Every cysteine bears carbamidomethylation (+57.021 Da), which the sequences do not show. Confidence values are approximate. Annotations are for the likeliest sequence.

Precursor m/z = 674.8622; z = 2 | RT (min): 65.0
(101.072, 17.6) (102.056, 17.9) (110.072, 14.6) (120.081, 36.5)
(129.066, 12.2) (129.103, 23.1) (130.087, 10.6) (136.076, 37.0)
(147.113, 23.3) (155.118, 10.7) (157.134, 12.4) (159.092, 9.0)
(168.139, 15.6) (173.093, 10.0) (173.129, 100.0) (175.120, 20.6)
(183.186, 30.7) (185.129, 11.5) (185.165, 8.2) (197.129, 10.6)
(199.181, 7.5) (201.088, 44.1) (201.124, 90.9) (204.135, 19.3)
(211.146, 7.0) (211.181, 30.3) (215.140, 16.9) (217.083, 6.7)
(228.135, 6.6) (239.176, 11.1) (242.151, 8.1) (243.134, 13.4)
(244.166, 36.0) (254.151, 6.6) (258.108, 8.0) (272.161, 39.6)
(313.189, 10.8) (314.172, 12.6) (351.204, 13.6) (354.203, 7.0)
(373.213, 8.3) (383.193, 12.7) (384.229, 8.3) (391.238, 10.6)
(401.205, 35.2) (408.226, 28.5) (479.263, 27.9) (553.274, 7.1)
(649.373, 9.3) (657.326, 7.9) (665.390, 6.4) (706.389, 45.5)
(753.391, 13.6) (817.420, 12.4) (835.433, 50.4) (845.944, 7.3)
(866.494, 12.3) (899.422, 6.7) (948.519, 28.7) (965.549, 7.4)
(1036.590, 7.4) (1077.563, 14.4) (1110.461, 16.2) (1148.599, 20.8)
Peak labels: 147.113: y1 +K; 204.135: y2 +G; 351.204: y3 +F; 408.226: y4 +G; 479.263: y5 +A; 649.373: y7 +GI; 706.389: y8 +G; 835.433: y9 +E; 948.519: y10 +I; 1077.563: y11 +E; 1148.599: y12 +A; 201.124: b2 +SL; 272.161: b3 +A; 401.205: b4 +E; 129.103: y1-H2O; 130.087: y1-NH3; 817.420: y9-H2O; 254.151: b3-H2O; 383.193: b4-H2O; 173.129: a2; 244.166: a3; 101.072: internal AG-CO; 129.066: internal AG; 157.134: internal LA-CO; 173.093: internal AE-CO; 185.129: internal LA; 201.088: internal AE; 215.140: internal EI-CO; 228.135: internal GGI; 242.151: internal GIA; 243.134: internal EI; 314.172: internal LAE; 102.056: E immonium; 120.081: F immonium
Best candidate: SLAEIEGGIAGFGK
Confidence: 0.99
Mods: none
Chemical formula: C60H97N15O20
Precursor mass error: +4.8 ppm
Bonds covered: 11 of 13
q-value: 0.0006
Measured neutral mass: 1347.710 Da
Termini: one end was not made by the enzyme

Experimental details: The proteins were cleaved with trypsin. Note that the data were acquired on Q Exactive with HCD fragmentation.